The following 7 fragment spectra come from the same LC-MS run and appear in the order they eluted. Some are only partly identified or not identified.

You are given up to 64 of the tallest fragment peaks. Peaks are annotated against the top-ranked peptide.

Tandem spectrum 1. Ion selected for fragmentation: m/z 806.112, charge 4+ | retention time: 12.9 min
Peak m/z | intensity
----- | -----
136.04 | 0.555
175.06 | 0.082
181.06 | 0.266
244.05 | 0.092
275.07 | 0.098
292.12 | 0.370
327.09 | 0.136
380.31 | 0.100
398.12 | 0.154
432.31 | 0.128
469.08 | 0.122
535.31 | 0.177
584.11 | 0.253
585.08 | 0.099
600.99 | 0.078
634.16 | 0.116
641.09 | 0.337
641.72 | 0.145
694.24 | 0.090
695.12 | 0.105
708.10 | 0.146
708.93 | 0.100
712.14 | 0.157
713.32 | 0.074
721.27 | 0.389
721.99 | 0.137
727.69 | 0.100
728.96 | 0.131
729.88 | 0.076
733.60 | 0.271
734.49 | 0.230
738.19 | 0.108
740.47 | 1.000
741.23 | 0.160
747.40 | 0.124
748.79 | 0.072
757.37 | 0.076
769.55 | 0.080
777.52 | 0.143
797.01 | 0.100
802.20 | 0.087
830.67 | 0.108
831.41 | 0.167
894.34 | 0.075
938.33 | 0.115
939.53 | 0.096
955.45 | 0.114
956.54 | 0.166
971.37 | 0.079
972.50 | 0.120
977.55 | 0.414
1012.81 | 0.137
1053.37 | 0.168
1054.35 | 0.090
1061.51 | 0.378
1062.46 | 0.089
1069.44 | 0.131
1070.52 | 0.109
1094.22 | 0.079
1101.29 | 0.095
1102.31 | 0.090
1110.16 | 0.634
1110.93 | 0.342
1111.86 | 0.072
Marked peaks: 136.04 immonium Y | 175.06 y1 | 275.07 b2-NH3 | 292.12 b2 | 432.31 y3 | 535.31 y9++ or y14+++ | 634.16 y5 | 708.10 y19+++ | 740.47 y20+++ | 747.40 y6 | 977.55 y27+++ | 1061.51 y19++ | 1069.44 y9 | 1070.52 y9 isotope | 1110.16 y20++
Assignment: YQPDNAADQPPNSYGQGHPN(+0.98)GQHISDKER
Confidence: 75%
Next best: YQPDNAADQPPN(+0.98)SYGQGHPNGQHISDKER [20%]
Too few site-determining ions to place the modification firmly.

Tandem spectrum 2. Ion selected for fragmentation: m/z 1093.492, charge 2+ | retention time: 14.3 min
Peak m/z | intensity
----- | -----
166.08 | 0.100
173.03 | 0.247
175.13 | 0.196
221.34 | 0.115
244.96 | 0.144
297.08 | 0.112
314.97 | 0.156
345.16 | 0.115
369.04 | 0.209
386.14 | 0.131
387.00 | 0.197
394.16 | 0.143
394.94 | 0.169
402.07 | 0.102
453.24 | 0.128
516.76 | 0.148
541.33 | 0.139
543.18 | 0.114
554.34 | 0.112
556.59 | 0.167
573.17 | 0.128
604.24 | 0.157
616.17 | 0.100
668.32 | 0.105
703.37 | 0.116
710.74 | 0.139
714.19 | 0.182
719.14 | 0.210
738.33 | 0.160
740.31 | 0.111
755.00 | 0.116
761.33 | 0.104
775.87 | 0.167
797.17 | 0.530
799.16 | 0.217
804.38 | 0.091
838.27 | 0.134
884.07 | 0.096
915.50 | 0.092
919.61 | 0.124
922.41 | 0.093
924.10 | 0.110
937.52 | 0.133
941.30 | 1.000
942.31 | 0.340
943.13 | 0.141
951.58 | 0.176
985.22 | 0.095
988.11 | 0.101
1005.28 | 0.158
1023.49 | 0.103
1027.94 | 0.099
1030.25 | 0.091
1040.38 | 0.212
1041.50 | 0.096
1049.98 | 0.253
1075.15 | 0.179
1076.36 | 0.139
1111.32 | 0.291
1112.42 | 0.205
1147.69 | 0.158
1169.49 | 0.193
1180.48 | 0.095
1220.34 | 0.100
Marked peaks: 173.03 a2 | 175.13 y1 | 297.08 b3-H2O | 314.97 b3 | 402.07 b4 | 604.24 b6 | 703.37 b7 | 740.31 y7 | 797.17 y8 | 799.16 b9-H2O | 941.30 y10 | 942.31 y10 isotope | 1040.38 y11 | 1041.50 y11 isotope | 1049.98 y24++ | 1075.15 b13 | 1111.32 y12 | 1112.42 y12 isotope
Assignment: SINSN(+0.98)SVGGGGSGAVGSGSGGSNYR
Confidence: 95%
Next best: n/a

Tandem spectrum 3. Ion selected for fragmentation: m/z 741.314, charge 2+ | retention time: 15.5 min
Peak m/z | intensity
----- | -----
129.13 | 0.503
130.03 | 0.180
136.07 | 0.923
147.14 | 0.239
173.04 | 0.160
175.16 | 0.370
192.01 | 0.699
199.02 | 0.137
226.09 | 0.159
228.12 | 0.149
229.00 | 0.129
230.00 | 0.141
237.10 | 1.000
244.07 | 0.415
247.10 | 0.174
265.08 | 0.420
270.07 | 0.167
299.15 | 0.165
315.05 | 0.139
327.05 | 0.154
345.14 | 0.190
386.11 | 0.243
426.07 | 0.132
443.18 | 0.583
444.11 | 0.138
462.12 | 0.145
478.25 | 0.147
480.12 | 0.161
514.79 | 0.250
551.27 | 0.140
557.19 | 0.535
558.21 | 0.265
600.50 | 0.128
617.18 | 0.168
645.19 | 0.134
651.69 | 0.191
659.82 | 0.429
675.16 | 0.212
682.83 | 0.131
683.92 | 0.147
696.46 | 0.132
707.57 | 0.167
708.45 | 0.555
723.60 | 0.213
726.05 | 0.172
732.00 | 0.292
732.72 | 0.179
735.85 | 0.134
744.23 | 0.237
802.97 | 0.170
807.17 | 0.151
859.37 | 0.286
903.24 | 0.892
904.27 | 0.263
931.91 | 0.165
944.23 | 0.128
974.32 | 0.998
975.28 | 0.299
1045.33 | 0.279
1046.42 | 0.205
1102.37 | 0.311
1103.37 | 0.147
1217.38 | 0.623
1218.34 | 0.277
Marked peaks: 175.16 y1 | 237.10 a2 | 247.10 b2-H2O | 265.08 b2 | 386.11 y3 | 426.07 y4-NH3 | 443.18 y4 | 444.11 y4 isotope | 480.12 a5 | 557.19 y5 | 558.21 y5 isotope | 659.82 y12++ | 903.24 y7 | 904.27 y7 isotope | 974.32 y8 | 975.28 y8 isotope | 1045.33 y9 | 1046.42 y9 isotope | 1102.37 y10 | 1103.37 y10 isotope | 1217.38 y11 | 1218.34 y11 isotope
Assignment: YTN(+0.98)GAAC(+57.02)WNGPNR
Confidence: 65%
Next best: YTNGAAC(+57.02)WN(+0.98)GPNR [30%]
Too few site-determining ions to place the modification firmly.

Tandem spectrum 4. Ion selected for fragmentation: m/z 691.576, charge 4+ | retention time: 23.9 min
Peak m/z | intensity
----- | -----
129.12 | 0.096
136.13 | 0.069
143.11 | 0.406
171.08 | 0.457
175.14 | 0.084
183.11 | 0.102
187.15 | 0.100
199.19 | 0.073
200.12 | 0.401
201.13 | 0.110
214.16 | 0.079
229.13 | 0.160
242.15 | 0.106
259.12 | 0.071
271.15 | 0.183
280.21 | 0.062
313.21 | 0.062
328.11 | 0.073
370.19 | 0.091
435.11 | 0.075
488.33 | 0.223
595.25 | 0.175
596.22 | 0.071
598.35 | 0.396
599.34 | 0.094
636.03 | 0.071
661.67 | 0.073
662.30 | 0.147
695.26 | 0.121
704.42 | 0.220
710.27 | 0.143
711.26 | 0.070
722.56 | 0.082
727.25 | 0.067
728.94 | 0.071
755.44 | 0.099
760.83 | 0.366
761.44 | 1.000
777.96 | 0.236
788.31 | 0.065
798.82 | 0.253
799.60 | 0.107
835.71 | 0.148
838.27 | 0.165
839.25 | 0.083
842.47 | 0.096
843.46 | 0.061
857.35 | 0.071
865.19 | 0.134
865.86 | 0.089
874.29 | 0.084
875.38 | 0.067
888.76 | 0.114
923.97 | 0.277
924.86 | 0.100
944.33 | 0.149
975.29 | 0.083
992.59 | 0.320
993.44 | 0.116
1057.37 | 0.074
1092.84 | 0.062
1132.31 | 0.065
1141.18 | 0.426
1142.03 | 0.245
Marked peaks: 136.13 immonium Y | 143.11 a2 | 171.08 b2 | 175.14 y1 | 214.16 a3 | 242.15 b3 | 370.19 b4 | 488.33 y8++ | 595.25 y5 | 596.22 y5 isotope | 598.35 y10++ | 662.30 y16+++ | 695.26 y17+++ or y12-H2O++ | 704.42 y12++ | 710.27 y6 | 711.26 y6 isotope | 727.25 b13++ | 728.94 y18+++ | 761.44 y19+++ | 777.96 y13++ | 798.82 y20+++ | 838.27 y7 | 839.25 y7 isotope | 842.47 y14++ | 865.19 y22+++ | 888.76 y23+++ | 923.97 y15++ | 975.29 y8 | 992.59 y16++ | 1092.84 y18++ | 1141.18 y19++
Assignment: VAAQIPTVHYEFPN(+0.98)GYHQDFGSER
Confidence: 95%
Next best: n/a

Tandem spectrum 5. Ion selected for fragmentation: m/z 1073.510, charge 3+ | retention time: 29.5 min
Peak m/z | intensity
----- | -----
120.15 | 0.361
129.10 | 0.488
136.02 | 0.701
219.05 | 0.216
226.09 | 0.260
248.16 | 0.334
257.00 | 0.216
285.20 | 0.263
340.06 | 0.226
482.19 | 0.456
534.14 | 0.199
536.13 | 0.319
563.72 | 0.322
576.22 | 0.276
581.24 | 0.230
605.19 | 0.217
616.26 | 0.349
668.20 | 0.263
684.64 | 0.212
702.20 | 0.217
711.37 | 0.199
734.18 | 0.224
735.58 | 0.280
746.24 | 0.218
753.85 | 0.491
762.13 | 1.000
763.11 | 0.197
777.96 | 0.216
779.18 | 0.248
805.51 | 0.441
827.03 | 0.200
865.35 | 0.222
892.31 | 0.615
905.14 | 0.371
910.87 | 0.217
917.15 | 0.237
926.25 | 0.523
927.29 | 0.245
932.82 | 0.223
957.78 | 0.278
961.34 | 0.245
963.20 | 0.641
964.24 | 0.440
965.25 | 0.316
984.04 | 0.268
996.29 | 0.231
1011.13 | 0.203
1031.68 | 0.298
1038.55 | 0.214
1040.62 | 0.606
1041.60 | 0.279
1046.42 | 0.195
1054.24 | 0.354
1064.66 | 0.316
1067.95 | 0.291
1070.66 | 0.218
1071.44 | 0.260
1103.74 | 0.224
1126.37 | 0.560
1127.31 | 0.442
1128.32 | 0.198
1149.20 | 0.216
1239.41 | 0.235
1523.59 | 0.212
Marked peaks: 120.15 immonium F | 129.10 y1-H2O | 136.02 immonium Y | 248.16 y2 | 257.00 a2 | 285.20 b2 | 482.19 y4 | 536.13 y9++ | 563.72 b9++ | 581.24 y5 | 616.26 b5 | 668.20 y6 | 684.64 b11++ | 762.13 y13++ | 779.18 b6 | 892.31 b7 | 926.25 y16++ | 961.34 b16++ | 963.20 b8 | 964.24 b8 isotope | 1071.44 y9 | 1126.37 b9 | 1127.31 b9 isotope | 1239.41 b10 | 1523.59 y13
Assignment: FHSDEYIAYLQQVTPQNIQC(+57.02)N(+0.98)SVAYTK
Confidence: 70%
Next best: FHSDEYIAYLQQVTPQNIQ(+0.98)C(+57.02)NSVAYTK [10%]; FHSDEYIAYLQQVTPQN(+0.98)IQC(+57.02)NSVAYTK [10%]
Too few site-determining ions to place the modification firmly.

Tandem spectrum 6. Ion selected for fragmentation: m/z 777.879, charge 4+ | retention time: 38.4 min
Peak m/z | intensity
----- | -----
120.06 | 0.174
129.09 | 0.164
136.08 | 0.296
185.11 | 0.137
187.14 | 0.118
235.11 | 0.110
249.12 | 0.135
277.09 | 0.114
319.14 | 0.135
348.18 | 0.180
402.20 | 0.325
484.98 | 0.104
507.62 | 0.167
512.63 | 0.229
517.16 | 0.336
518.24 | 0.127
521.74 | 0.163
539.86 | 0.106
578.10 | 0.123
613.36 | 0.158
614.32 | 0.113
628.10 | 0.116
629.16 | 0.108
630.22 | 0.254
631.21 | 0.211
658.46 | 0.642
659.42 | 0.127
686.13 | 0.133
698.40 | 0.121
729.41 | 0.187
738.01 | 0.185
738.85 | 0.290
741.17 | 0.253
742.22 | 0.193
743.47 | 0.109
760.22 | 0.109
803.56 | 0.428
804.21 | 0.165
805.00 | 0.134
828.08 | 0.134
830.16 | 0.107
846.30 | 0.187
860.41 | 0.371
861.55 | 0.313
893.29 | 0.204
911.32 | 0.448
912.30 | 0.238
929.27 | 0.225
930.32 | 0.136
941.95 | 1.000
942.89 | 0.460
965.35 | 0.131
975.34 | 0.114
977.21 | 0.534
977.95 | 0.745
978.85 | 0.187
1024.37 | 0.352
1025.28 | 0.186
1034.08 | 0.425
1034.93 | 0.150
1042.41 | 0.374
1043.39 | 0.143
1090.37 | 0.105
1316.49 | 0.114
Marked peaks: 120.06 immonium F | 136.08 immonium Y | 277.09 b2 | 402.20 y3 | 517.16 y4 | 518.24 y4 isotope | 521.74 b9++ | 578.10 b10++ | 628.10 b5 | 630.22 y5 | 658.46 y11++ | 741.17 b6 | 803.56 y13++ | 846.30 y7 | 860.41 y14++ | 911.32 b8-H2O | 912.30 b8-H2O isotope | 929.27 b8 | 930.32 b8 isotope | 941.95 y15++ | 975.34 y8 | 977.95 y16++ | 1024.37 b9-H2O | 1025.28 b9-H2O isotope | 1034.08 y17++ | 1042.41 b9 | 1043.39 b9 isotope | 1090.37 y9
Assignment: FEHVDISTIIAYLMC(+57.02)PKDESEIN(+0.98)NIR
Confidence: 95%
Next best: n/a

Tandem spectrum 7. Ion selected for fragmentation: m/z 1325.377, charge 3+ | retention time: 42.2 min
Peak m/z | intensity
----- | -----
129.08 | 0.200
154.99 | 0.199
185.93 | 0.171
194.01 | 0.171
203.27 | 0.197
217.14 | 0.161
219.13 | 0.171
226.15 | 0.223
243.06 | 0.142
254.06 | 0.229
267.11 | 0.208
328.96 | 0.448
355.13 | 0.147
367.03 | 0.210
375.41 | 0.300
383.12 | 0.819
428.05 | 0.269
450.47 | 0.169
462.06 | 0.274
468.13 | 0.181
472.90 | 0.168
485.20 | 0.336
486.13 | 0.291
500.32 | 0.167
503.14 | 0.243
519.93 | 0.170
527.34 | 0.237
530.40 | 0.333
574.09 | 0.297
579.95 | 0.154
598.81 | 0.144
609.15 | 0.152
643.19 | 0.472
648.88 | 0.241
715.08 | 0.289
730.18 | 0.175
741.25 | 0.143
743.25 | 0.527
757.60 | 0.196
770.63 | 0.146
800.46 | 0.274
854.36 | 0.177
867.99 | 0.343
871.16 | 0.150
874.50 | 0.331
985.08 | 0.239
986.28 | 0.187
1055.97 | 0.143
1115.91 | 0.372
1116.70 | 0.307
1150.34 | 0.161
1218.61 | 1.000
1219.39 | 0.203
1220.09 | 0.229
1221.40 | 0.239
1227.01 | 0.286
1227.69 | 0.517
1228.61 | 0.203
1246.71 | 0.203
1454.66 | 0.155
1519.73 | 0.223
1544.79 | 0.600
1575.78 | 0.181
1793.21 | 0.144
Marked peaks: nothing assigned
Assignment: not identified

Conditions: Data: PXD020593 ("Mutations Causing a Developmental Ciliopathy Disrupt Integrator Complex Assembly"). Species in the dataset: Drosophila melanogaster and Homo sapiens. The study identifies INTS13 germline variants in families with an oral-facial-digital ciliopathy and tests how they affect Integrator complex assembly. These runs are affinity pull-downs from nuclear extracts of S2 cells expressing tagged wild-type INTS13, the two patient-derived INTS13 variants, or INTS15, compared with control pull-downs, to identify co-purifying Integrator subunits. Sample conditions: strain: S2. The proteins had been digested by trypsin. Measured on Orbitrap Fusion. Expect fragment mass errors of up to 0.5 m/z.